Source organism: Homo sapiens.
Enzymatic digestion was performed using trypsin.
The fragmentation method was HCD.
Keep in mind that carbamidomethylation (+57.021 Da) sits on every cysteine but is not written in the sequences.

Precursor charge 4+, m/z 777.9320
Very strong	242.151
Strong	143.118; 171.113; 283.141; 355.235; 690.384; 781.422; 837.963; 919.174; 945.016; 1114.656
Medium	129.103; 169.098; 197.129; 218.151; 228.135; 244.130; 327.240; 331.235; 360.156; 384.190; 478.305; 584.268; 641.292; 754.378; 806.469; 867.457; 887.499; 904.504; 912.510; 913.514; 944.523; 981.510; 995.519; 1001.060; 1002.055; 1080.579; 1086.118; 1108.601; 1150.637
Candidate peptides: {"GIALPANTAEGLLNVIGM(ox)DKPLTLPDFLAK": 0.99}
Mods: oxidation on M18
Chemical formula: C141H234N34O42S
Calculated mass: 3107.6941 Da
Intensity explained: 80%
Backbone bonds with an ion: 16 of 29
Taxon: Homo sapiens
Residues whose order the peaks leave open: G1-I2, P5-A9, G17-K20, P21-L24, P25-D26, A29-K30
Fragment ions: 129.103 y1-H2O | 143.118 a2 | 169.098 int(PA) | 171.113 b2 | 218.151 y2 | 228.135 int(LN) | 242.151 b3 | 244.130 int(DK) | 283.141 int(PAN) | 327.240 a4 | 331.235 y3 | 355.235 b4 | 360.156 int(PDF) | 384.190 int(PANT) | 478.305 y4 | 584.268 int(PANTAE) | 690.384 y6 | 781.422 y14^2 | 837.963 y15^2 | 887.499 y16^2 | 944.523 y17^2 | 995.519 b11 | 1001.060 y18^2 | 1086.118 y20^2 | 1108.601 b12 | 1114.656 y10 | 1150.637 y21^2